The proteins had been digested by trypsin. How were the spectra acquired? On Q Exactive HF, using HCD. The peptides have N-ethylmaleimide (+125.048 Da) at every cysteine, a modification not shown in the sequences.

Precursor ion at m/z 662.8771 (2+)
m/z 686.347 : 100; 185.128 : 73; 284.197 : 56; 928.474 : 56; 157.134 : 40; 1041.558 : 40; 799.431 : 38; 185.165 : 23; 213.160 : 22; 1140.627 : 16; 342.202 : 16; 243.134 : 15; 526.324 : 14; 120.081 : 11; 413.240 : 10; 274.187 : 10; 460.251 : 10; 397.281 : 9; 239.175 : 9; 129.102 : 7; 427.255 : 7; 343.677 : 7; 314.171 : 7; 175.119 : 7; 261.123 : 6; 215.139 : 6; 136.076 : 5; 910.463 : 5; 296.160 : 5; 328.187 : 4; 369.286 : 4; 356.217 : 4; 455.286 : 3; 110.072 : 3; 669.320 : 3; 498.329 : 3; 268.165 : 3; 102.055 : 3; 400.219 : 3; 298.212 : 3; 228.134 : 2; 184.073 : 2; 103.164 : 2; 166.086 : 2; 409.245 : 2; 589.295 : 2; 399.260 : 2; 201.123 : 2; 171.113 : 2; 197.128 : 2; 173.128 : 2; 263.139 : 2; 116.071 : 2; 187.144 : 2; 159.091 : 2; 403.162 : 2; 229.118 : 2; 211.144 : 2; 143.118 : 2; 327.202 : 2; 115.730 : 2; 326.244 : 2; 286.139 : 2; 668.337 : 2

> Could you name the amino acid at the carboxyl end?
Arginine, symbol R.

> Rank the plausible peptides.
AIVIELPEGEVR - 99%

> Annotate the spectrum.
175.119 = y1 +R, 274.187 = y2 +V, 460.251 = y4 +GE, 589.295 = y5 +E, 686.347 = y6 +P, 343.677 = y6^2, 799.431 = y7 +L, 400.219 = y7^2, 928.474 = y8 +E, 1041.558 = y9 +I, 1140.627 = y10 +V, 185.128 = b2 +AI, 284.197 = b3 +V, 397.281 = b4 +I, 526.324 = b5 +E, 668.337 = y6-H2O, 669.320 = y6-NH3, 910.463 = y8-H2O, 157.134 = a2, 369.286 = a4, 498.329 = a5, 185.165 = internal IV-CO, 201.123 = internal EV-CO, 211.144 = internal LP, 213.160 = internal IV, 215.139 = internal IE-CO, 229.118 = internal EV, 243.134 = internal IE, 286.139 = internal GEV, 326.244 = internal IVI, 342.202 = internal VIE, 356.217 = internal IEL, 455.286 = internal IVIE, 102.055 = imm(E)

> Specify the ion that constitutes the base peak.
m/z 686.347 = y6; the last 6 residues (PEGEVR), charge 1+.

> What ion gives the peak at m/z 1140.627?
Assignment for m/z 1140.627: y10, i.e. the last 10 residues (VIELPEGEVR), charge 1+.

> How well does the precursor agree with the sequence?
The calculated m/z is 662.8772, so the error is -0.1 ppm.